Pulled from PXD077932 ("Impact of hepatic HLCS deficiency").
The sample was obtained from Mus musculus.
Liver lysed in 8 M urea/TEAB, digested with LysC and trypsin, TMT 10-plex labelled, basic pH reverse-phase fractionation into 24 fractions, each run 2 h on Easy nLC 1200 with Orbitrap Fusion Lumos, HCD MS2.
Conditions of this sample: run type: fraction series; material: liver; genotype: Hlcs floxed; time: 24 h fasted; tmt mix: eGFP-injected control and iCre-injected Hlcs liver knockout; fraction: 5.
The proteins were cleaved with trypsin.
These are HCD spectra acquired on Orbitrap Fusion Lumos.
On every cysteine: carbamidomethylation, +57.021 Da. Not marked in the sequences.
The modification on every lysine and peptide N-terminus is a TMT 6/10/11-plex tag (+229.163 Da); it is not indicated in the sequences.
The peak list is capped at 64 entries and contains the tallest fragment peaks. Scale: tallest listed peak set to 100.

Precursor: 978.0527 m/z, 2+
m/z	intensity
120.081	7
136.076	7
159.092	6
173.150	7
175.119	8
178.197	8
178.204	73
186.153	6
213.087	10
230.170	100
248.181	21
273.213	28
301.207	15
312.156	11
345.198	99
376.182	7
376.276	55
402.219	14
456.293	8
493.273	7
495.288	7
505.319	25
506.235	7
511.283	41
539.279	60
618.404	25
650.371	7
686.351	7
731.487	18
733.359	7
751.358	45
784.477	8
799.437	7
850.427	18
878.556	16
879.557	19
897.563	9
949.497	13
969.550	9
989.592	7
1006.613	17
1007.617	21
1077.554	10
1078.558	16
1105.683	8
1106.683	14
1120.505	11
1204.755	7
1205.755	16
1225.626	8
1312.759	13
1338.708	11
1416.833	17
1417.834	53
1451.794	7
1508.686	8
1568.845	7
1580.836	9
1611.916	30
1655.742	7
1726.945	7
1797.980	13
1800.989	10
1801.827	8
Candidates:
1. N(deam)GHPDVVQFLLEK (99%)
Mods: deamidation on N1
Calculated monoisotopic mass: 1954.0930 Da
Intensity explained: 56%
Cleavages seen: 11 of 12
Measured neutral mass: 1954.091 Da
Order not fixed by the main ion series: P4-D5
Explained peaks:
120.081 → imm(F)
213.087 → int. PD
230.170 → tag ion
312.156 → int. PDV
345.198 → b1
376.276 → y1
402.219 → b2
505.319 → y2
511.283 → a3
539.279 → b3
618.404 → y3
686.351 → int. PDVVQF
731.487 → y4
751.358 → b5
850.427 → b6
878.556 → y5
949.497 → b7
969.550 → p-NH3^2
989.592 → y6-NH3
1006.613 → y6
1007.617 → y6+i
1077.554 → b8
1105.683 → y7
1204.755 → y8
1416.833 → y10